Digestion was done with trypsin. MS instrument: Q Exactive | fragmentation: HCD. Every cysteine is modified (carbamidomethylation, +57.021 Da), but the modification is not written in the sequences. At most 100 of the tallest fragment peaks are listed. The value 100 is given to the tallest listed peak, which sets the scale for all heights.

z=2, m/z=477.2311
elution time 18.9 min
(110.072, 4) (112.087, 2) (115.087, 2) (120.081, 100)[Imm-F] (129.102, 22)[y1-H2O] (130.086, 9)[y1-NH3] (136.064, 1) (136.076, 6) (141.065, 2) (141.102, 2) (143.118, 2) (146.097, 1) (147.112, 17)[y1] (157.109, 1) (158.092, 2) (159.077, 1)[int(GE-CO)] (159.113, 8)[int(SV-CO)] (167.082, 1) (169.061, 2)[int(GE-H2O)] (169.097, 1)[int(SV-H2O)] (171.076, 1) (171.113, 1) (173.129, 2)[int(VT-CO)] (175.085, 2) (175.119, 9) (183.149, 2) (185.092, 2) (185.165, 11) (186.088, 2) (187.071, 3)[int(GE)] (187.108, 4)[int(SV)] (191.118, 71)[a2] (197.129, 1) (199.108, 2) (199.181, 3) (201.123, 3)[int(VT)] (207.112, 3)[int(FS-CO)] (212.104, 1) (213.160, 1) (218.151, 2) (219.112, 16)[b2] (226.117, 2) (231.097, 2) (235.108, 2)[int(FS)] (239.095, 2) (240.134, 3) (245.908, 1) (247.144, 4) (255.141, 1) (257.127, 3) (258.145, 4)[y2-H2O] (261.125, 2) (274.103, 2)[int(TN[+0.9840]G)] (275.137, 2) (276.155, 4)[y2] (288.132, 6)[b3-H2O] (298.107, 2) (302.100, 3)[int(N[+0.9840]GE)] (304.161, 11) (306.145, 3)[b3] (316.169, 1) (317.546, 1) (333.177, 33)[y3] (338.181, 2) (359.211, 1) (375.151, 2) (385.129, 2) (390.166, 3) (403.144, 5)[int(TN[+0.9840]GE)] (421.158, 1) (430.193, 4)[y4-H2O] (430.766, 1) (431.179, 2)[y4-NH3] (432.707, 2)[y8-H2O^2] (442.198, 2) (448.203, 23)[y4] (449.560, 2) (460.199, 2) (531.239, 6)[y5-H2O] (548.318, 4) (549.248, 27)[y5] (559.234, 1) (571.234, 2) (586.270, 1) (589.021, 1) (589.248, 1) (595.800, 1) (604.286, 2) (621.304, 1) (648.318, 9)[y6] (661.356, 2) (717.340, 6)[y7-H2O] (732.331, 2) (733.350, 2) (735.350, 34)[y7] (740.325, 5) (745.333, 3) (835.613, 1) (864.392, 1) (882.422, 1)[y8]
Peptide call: AFSVTN[+0.9840]GEK (prob. 99%)
Calculated monoisotopic mass: 952.4502 Da; Matched intensity: 74%; Backbone bonds with an ion: 8 of 8; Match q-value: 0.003; Order taken from the database: none